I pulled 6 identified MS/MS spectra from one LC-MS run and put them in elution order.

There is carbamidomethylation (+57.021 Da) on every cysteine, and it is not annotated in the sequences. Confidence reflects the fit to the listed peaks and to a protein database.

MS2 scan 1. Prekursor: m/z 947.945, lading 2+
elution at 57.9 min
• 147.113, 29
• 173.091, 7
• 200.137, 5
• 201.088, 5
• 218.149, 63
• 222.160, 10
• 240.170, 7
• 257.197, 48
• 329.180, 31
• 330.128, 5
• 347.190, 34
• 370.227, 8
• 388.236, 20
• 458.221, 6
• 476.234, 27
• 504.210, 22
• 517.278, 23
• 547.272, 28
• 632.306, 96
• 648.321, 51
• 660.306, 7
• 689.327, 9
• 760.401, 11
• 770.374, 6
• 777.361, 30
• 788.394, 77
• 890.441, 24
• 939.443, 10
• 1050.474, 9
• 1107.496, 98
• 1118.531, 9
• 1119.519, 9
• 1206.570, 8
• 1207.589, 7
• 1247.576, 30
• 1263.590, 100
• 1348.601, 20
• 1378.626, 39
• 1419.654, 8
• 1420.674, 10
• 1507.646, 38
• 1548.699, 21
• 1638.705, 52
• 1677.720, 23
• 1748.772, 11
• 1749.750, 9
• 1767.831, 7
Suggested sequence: KKMEDGVGCLETAEEAK, probability 99%
Theoretical neutral mass: 1893.8812 Da
Species: Mus musculus
Explained peaks:
1263.59 y12
1107.50 y10
632.31 b5
788.39 b7
218.15 y2
1638.71 y15
648.32 y6
257.20 b2
1378.63 y13
1507.65 y14
347.19 y3
329.18 y3-H2O
1247.58 b11
777.36 y7
147.11 y1
547.27 y5
476.23 y4
890.44 y8
517.28 b4
1677.72 b15
504.21 KMED internal
1548.70 b14
388.24 b3
1748.77 b16
760.40 a7
939.44 precursor-NH3 2+
1050.47 y9
689.33 b6
1118.53 b10
1749.75 y16-NH3
1419.65 b13
1206.57 y11
370.23 b3-H2O
240.17 b2-NH3
173.09 TA internal
458.22 y4-H2O
770.37 b7-H2O
330.13 AEE internal
201.09 AE internal
200.14 y2-H2O

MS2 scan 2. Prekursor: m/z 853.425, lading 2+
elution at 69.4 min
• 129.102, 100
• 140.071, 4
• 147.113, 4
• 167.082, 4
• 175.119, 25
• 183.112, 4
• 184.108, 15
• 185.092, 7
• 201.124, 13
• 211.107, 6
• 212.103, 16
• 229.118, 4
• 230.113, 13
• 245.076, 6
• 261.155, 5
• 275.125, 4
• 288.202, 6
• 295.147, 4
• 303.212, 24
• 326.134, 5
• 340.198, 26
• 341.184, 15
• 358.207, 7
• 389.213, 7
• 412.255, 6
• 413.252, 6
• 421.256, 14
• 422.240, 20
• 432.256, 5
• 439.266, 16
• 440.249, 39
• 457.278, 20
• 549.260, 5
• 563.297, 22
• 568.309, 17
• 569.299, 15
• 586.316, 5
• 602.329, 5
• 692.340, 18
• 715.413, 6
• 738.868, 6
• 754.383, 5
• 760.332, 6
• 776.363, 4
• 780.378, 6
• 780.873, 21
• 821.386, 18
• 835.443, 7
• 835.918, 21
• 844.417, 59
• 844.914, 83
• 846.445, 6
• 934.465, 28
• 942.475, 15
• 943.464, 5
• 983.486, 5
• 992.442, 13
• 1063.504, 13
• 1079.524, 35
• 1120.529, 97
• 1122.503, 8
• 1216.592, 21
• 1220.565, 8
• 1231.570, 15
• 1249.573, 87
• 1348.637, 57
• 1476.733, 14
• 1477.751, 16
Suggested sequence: QTKVEGELEEMERK, probability 99%
Theoretical neutral mass: 1704.8352 Da
Species: Mus musculus
Explained peaks:
129.10 y1-H2O
1120.53 y9
1249.57 y10
844.91 precursor-NH3 2+
844.42 precursor-H2O 2+
1348.64 y11
440.25 b4-NH3
934.47 y7
340.20 b3-H2O
303.21 y2
563.30 y4
780.87 y13-NH3 2+
457.28 b4
821.39 y6
692.34 y5
568.31 b5-H2O
212.10 b2-H2O
439.27 b4-H2O
1231.57 y10-H2O
341.18 b3-NH3
569.30 b5-NH3
1476.73 y12
230.11 b2
201.12 VE-CO internal
1063.50 y8
358.21 b3
738.87 y12 2+
780.38 b13 2+
211.11 VE-H2O internal
586.32 b5
432.26 y3
229.12 VE internal
147.11 y1

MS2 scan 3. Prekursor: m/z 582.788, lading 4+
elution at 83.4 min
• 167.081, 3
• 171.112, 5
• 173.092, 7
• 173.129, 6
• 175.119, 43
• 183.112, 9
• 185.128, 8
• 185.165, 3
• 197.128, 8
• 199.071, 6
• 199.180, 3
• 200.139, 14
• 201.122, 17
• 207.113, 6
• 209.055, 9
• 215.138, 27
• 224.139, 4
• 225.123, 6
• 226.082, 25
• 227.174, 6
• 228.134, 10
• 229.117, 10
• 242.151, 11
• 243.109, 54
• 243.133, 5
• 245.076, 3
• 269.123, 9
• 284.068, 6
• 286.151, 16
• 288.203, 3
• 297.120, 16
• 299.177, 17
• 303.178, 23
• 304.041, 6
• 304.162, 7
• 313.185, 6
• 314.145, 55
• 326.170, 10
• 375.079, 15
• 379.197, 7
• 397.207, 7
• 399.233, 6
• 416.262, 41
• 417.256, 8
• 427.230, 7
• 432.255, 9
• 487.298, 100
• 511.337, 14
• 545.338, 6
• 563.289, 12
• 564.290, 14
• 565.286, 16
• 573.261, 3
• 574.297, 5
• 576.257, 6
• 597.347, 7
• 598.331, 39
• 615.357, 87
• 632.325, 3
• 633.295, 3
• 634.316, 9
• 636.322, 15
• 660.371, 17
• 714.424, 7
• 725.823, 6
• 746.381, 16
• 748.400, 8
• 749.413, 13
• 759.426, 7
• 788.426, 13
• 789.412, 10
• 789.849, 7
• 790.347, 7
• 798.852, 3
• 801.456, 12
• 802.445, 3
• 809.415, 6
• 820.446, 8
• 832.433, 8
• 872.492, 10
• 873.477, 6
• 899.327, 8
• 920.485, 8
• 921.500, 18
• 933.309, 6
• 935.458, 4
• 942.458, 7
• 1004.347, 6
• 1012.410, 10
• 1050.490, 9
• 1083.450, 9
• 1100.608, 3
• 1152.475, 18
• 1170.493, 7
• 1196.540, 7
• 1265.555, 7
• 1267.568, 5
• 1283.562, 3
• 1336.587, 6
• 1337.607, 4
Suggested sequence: NQALNTDNYGHDLASVQALQR, probability 99%
Theoretical neutral mass: 2327.1254 Da
Species: Mus musculus
Explained peaks:
487.30 y4
615.36 y5
314.15 b3
243.11 b2
175.12 y1
416.26 y3
598.33 y5-NH3
226.08 b2-NH3
303.18 y2
201.12 DL-CO internal
286.15 a3
297.12 b3-NH3
200.14 LN-CO internal
801.46 y7
242.15 LQ internal
872.49 y8
229.12 DL internal
228.13 LN internal
185.13 AL internal
427.23 b4
942.46 y17-H2O 2+
714.42 y6
313.19 QAL internal
399.23 y3-NH3
798.85 b15-H2O 2+
1100.61 y10

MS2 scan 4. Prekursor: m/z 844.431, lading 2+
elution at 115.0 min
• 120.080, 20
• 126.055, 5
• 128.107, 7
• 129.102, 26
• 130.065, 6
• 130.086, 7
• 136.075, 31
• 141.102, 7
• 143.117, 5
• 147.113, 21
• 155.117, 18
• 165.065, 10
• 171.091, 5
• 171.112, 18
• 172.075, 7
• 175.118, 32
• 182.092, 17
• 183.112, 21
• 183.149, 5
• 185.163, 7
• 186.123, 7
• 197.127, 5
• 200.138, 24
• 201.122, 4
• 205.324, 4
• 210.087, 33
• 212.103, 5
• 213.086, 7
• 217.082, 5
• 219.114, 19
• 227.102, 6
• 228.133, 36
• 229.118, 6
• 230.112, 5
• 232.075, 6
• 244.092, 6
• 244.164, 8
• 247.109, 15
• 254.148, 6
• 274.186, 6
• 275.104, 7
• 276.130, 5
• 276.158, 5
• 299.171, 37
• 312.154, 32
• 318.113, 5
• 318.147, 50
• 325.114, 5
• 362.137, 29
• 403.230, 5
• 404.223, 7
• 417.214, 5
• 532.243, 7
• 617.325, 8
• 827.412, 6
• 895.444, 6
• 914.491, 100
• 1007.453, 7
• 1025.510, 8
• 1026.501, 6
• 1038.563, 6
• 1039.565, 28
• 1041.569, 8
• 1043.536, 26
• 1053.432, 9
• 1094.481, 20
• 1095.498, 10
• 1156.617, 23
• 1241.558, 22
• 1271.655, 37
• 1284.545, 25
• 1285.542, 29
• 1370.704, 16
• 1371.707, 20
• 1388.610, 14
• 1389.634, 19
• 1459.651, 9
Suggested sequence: AVM[Oxidation]VDLEPTVVDEVR, probability 99%
Theoretical neutral mass: 1686.8498 Da
Species: Mus musculus
Explained peaks:
914.49 y8
318.15 b3
1271.66 y11
175.12 y1
362.14 M[Oxidation]VD internal
1043.54 y9
1156.62 y10
1371.71 y12 isotope
171.11 b2
1370.70 y12
617.33 y5
1025.51 y9-H2O
532.24 b5
1026.50 y9-NH3
254.15 b3-CH4SO
274.19 y2
417.21 b4
403.23 y3
143.12 a2

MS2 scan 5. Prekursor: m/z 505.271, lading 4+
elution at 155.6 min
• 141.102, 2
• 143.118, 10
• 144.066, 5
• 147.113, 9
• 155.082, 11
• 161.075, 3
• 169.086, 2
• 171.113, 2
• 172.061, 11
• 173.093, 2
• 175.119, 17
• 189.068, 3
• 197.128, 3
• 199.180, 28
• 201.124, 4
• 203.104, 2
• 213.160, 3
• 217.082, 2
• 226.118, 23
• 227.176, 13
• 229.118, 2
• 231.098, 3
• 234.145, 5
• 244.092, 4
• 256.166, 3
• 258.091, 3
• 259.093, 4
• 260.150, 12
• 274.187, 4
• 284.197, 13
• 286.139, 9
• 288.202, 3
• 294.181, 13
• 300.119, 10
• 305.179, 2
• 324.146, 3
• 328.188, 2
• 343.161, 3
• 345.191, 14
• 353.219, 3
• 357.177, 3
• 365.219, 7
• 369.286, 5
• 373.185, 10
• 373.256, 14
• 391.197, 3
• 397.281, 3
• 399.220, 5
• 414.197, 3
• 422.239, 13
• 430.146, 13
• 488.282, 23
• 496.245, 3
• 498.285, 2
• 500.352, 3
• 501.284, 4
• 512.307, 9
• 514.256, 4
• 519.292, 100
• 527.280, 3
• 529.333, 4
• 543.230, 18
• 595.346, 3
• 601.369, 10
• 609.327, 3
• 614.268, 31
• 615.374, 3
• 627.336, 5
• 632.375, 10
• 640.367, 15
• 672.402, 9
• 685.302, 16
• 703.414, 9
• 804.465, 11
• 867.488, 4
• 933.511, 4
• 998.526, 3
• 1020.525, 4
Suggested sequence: IIGLDQVAGMSETALPGAFK, probability 99%
Theoretical neutral mass: 2017.0554 Da
Species: Mus musculus
Explained peaks:
519.29 y5
199.18 a2
226.12 PGA internal
640.37 b6
227.18 b2
294.18 y2
422.24 y4
284.20 b3
260.15 y5 2+
155.08 PG internal
804.47 y8
373.19 PGAF internal
143.12 IG-CO internal
632.38 y6
703.41 y7
147.11 y1
286.14 GLD internal
512.31 b5
365.22 y3
369.29 a4
1020.53 y10
933.51 y9
867.49 b9
244.09 DQ internal
201.12 LD-CO internal
189.07 GM internal
161.08 GM-CO internal
998.53 b10
231.10 ET internal
414.20 GLDQ internal
343.16 DQV internal
357.18 LDQ internal
397.28 b4
229.12 LD internal
203.10 ET-CO internal
173.09 TA internal
171.11 IG internal
217.08 SE internal

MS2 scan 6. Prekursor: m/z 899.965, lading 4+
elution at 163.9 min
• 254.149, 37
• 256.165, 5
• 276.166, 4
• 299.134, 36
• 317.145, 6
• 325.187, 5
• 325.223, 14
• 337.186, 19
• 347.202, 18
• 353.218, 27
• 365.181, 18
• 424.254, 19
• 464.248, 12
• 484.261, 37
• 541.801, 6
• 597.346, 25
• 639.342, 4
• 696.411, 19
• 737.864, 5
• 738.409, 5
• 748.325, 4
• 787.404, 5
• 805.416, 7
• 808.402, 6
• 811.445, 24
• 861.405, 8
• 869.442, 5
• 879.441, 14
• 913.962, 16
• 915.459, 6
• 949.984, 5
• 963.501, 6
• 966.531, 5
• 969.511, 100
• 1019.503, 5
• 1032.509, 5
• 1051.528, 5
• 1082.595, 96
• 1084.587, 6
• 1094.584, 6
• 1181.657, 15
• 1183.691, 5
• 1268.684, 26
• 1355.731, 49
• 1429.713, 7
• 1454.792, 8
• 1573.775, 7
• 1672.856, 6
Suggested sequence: STQPGVVASQVLDLRDEEFAVSSVLASDVIHATR, probability 90%
Theoretical neutral mass: 3595.8482 Da
Species: Mus musculus
Explained peaks:
969.51 y9
1082.60 y10
1355.73 y13
484.26 y4
254.15 PGV internal
299.13 b3-H2O
353.22 PGVV internal
1268.68 y12
597.35 y5
811.45 y7
696.41 y6
424.25 PGVVA internal
347.20 y3
1181.66 y11
1454.79 y14
317.15 b3
541.80 y10 2+
256.17 GVV internal
276.17 y2

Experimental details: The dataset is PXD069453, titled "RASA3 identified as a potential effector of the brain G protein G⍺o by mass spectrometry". The sample material stems from Mus musculus. Sample conditions: material: whole brain lysate immunoprecipitate; treatment: anti-Gαo IP, GTPγS; dose: 100 µM nucleotide; extract: gel plug in-gel tryptic digest. The peptides result from digestion with trypsin. Source instrument: Q Exactive Plus.